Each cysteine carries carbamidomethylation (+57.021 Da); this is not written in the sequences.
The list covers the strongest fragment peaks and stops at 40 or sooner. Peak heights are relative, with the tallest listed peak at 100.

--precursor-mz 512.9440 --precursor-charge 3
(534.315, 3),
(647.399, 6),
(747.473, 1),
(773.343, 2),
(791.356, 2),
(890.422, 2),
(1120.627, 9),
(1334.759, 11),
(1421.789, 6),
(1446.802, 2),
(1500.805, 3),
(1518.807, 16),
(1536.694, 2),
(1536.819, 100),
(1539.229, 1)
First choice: DSK[hydroxyisobutyryl]STWVILHHK
Confidence: likely, 80%
Measured neutral mass: 1535.810 Da
Explained peaks: p+ (1536.819), y10+ (1334.759), y9+ (1120.627), y5+ (647.399), y11+ (1421.789), y4+ (534.315), b6+ (791.356), b6-H2O+ (773.343), b7+ (890.422)

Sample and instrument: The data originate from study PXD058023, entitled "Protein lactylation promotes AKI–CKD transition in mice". Species: Mus musculus. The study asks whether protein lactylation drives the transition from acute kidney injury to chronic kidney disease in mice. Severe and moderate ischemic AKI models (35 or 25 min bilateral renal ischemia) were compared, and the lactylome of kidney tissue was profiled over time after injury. The sample: material: kidney. The enzyme used for digestion was trypsin. Note that the instrument was timsTOF Pro. These are deconvoluted peaks, so an ion of higher charge, the precursor included, can appear at its 1+ m/z.